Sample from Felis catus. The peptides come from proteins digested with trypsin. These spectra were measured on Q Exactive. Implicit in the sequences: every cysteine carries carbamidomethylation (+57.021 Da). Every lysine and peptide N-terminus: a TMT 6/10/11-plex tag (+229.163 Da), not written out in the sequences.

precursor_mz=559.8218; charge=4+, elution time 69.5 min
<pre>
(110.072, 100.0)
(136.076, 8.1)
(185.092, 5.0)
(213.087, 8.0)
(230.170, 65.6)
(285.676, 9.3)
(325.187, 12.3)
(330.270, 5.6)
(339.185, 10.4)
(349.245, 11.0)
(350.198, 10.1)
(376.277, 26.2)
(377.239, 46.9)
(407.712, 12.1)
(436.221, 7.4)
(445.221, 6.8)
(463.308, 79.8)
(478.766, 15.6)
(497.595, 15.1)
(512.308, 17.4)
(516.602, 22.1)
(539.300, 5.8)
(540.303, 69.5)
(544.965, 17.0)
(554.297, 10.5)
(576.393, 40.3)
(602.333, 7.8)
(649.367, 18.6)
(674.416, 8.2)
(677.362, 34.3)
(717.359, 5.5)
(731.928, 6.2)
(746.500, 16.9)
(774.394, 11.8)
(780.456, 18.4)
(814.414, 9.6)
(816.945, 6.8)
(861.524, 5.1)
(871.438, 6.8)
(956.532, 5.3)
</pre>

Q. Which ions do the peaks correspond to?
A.
m/z 110.072: imm. H
m/z 463.308: y2
m/z 540.303: b2
m/z 230.170: tag ion
m/z 377.239: b1
m/z 576.393: y3
m/z 677.362: b3
m/z 376.277: y1
m/z 516.602: b9(3+)
m/z 649.367: a3
m/z 780.456: y10(2+)
m/z 512.308: a2
m/z 746.500: y5
m/z 497.595: b8(3+)
m/z 774.394: b9(2+)
m/z 349.245: a1
m/z 554.297: b10(3+)
m/z 339.185: b3(2+)
m/z 814.414: PDKED internal
m/z 674.416: y8(2+)
m/z 136.076: imm. Y
m/z 213.087: PD internal
m/z 602.333: DKE internal
m/z 436.221: b5-H2O(2+)
m/z 445.221: b5(2+)
m/z 871.438: b5-H2O
m/z 731.928: y9(2+)
m/z 717.359: DKED internal
m/z 861.524: y6
m/z 185.092: PD-CO internal

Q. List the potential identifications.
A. FYHPDKEDGLLSK
Estimated probability: 0.99
Alternative assignments: nothing close

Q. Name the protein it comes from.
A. Complement C3 (C3, A0ABI8ASK7), residues 1570 to 1582.